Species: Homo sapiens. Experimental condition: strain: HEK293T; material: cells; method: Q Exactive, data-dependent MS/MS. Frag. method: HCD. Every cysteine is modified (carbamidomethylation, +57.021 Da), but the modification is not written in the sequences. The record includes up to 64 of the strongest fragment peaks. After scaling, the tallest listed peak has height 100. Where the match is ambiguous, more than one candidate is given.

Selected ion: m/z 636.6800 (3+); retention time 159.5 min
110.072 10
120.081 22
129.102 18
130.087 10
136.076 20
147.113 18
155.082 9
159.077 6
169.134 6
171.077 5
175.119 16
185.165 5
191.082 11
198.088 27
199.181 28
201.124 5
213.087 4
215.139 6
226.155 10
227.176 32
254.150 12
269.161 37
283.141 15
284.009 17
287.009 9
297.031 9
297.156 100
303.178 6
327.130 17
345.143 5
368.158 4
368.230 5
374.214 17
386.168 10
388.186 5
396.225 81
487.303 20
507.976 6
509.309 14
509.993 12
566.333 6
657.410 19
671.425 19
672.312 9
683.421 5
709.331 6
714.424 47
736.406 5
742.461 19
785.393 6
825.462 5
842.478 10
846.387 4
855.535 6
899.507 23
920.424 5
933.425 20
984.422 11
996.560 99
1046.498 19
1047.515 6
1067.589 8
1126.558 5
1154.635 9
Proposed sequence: [Carbamyl]-GPVVIGSTSAPGQGGILAQR (prob. 99%)
PTMs: carbamylation on the N-terminus
Calculated monoisotopic mass: 1907.0225 Da
Mass error: -2.3 ppm
Share of listed intensity explained: 62%
Cleavages seen: 16 of 19
Order taken from the database: G1-P2, S7-T8, G15-I16
Fragment annotation: {"155.082": "internal PG", "159.077": "internal SA", "175.119": "y1", "198.088": "b2", "199.181": "internal IL-CO", "227.176": "internal IL", "269.161": "a3", "283.141": "internal PGQ", "297.156": "b3", "303.178": "y2", "368.230": "a4", "374.214": "y3", "396.225": "b4", "487.303": "y4", "509.309": "b5", "566.333": "b6", "657.410": "y6", "714.424": "y7", "736.406": "b8-H2O", "825.462": "y8-NH3", "842.478": "y8", "899.507": "y9", "996.560": "y10", "1067.589": "y11", "1154.635": "y12"}